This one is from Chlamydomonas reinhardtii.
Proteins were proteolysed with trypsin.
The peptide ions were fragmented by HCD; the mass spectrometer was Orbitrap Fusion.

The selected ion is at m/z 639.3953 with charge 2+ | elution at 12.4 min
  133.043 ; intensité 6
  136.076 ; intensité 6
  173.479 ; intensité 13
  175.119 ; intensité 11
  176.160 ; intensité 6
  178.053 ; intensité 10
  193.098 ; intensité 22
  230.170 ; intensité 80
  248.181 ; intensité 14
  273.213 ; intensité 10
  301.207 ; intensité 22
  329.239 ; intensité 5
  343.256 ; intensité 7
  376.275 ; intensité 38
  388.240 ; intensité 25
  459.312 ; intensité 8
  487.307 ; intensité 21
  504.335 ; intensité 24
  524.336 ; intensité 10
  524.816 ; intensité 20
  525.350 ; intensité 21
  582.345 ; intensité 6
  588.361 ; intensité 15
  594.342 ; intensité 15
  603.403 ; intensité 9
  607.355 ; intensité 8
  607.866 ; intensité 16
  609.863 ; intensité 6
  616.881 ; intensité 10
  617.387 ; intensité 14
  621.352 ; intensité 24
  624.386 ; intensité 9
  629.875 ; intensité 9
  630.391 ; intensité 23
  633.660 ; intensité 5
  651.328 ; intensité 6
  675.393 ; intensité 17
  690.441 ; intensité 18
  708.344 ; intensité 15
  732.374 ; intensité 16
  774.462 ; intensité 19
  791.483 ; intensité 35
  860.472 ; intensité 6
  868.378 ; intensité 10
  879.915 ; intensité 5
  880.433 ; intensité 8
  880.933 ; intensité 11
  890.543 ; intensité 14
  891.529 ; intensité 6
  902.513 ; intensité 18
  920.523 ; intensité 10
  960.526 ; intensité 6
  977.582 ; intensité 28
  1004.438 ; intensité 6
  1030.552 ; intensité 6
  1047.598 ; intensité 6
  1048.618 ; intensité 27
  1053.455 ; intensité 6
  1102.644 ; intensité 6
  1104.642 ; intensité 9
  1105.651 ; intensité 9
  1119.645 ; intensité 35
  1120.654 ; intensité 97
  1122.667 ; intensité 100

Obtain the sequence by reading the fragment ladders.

A precursor at m/z 639.3953 with charge 2+ means a neutral mass of 1276.776 Da.

Stepping through the y ions from the C-terminus, beginning from water plus a proton (19.018):
y1 376.275: +357.257 = K(+229.16)
y2 504.335: +128.060 = Q
y3 603.403: +99.068 = V
y4 690.441: +87.038 = S
y5 791.483: +101.042 = T
y6 890.543: +99.060 = V
y7 977.582: +87.039 = S
MH+ exceeds the last y ion by 300.20, corresponding to A with the terminal +229.16

The b ions, taken from the N-terminus, build up from a proton (1.007):
b1 301.207: +300.200 = A with the terminal +229.16
b2 388.240: +87.033 = S
b3 487.307: +99.067 = V
b4 588.361: +101.054 = T
b5 675.393: +87.032 = S
b6 774.462: +99.069 = V
b7 902.513: +128.051 = Q
Delta mass, final b ion to full peptide (MH+ minus water): 357.26 = K(+229.16)

Assigned peptide [TMT6plex]-ASVTSVQK[TMT6plex], theoretical mass 1276.776 Da.

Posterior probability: 99%
Labelled peaks: 376.275 -> y1 | 504.335 -> y2 | 603.403 -> y3 | 690.441 -> y4 | 791.483 -> y5 | 890.543 -> y6 | 977.582 -> y7 | 301.207 -> b1 | 388.240 -> b2 | 487.307 -> b3 | 588.361 -> b4 | 675.393 -> b5 | 774.462 -> b6 | 902.513 -> b7 | 273.213 -> a1 | 459.312 -> a3 | 630.391 -> precursor-H2O²⁺ | 230.170 -> tag ion